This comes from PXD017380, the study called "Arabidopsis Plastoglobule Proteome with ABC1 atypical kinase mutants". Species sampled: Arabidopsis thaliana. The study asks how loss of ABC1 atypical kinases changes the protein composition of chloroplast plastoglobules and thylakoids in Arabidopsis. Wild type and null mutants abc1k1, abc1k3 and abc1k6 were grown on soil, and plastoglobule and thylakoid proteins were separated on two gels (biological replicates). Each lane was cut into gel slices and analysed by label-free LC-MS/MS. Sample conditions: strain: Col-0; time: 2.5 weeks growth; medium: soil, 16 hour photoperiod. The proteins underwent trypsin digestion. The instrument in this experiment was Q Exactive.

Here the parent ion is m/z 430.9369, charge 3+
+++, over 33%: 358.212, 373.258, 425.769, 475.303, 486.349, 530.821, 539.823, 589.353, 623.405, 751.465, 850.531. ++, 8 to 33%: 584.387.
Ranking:
#1 LVEVVQHIVVR (99%)
Mods: none
Formula: C59H103N17O15
Monoisotopic mass: 1289.7820 Da
Explained intensity: 85%
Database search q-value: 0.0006
Stretches of unproven order: V9-R11
Fragment matches: y6+ = 751.47; y5+ = 623.41; y7+ = 850.53; y9++ = 539.82; y9-H2O++ = 530.82; y4+ = 486.35; y7++ = 425.77; y8++ = 475.30; y10++ = 589.35; y3+ = 373.26